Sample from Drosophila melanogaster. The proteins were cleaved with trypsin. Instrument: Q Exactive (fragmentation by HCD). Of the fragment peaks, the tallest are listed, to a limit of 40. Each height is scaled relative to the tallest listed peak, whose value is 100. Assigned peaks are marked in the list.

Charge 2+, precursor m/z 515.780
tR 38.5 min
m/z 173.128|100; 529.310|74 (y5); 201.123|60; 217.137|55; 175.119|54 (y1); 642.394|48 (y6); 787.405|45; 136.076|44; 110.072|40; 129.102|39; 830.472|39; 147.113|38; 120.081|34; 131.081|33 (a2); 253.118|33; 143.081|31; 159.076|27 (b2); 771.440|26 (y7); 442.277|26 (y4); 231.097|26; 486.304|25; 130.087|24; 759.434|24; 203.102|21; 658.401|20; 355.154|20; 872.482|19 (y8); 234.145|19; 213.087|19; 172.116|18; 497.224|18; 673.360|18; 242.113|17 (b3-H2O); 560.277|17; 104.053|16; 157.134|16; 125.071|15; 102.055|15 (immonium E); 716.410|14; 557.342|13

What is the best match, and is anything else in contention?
{"SATELSGPLR": "99%"}

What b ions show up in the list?
b2.

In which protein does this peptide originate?
RNA helicase (Mtr4, Q9Y134), residues 937 to 946.